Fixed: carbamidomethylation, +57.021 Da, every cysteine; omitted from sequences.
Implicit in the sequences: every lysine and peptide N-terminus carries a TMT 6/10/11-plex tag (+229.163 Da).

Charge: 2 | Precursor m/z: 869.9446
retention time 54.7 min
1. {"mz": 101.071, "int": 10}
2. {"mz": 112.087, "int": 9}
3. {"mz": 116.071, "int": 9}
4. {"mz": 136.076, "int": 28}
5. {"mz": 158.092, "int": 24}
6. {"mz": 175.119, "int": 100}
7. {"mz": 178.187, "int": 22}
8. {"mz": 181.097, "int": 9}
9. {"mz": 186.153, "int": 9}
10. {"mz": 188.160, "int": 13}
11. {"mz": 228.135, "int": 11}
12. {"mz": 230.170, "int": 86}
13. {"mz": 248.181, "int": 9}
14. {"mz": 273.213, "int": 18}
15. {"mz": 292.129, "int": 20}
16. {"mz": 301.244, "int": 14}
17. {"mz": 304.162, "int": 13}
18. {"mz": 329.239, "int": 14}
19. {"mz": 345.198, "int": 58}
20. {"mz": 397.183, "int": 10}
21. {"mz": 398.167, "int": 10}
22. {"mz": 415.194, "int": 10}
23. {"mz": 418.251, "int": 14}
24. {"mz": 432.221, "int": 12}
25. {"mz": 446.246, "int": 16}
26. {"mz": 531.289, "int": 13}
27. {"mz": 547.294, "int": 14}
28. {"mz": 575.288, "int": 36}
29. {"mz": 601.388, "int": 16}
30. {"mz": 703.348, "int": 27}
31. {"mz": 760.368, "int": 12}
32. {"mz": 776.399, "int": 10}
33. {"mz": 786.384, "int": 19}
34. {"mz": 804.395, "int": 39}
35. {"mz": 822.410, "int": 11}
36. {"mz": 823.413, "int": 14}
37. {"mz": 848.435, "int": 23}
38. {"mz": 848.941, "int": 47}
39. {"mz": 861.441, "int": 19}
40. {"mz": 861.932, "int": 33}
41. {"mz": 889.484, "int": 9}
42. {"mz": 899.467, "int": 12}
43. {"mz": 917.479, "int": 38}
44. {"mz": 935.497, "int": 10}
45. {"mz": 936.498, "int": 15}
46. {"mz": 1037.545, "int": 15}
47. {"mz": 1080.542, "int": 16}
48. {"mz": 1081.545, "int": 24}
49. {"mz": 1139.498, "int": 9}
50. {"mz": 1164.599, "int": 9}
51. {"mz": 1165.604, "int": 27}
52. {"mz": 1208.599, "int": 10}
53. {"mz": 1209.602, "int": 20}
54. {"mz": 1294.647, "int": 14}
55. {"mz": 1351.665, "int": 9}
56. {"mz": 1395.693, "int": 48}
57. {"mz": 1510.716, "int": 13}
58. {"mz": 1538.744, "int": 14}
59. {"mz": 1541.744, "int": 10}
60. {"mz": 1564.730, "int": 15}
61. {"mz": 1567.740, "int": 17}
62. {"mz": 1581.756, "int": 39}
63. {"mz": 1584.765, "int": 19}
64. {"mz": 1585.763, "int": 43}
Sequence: DTEQTLYQVQER (99%)
Matched intensity: 51%; Bond coverage: 11 of 11; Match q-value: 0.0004; Protein's organism: Homo sapiens; Precursor neutral mass: 1737.875 Da; Residues the ladder does not order: none
Fragment annotation:
imm. Q	101.071
imm. R-NH3	112.087
imm. Y	136.076
y1-NH3	158.092
y1	175.119
internal QV	228.135
cleaved tag	230.170
internal YQ	292.129
y2	304.162
b1	345.198
y3-NH3	415.194
a2	418.251
y3	432.221
b2	446.246
y4	531.289
a3	547.294
b3	575.288
b4	703.348
a5	776.399
b5-H2O	786.384
b5	804.395
y6	822.410
a6	889.484
b6-H2O	899.467
b6	917.479
y7	935.497
b7	1080.542
y9	1164.599
b8	1208.599

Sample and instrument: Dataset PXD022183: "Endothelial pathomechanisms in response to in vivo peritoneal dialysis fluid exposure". Origin (species): Homo sapiens. The protein sample was treated with trypsin for digestion. The instrument was Q Exactive, and the fragmentation method was HCD.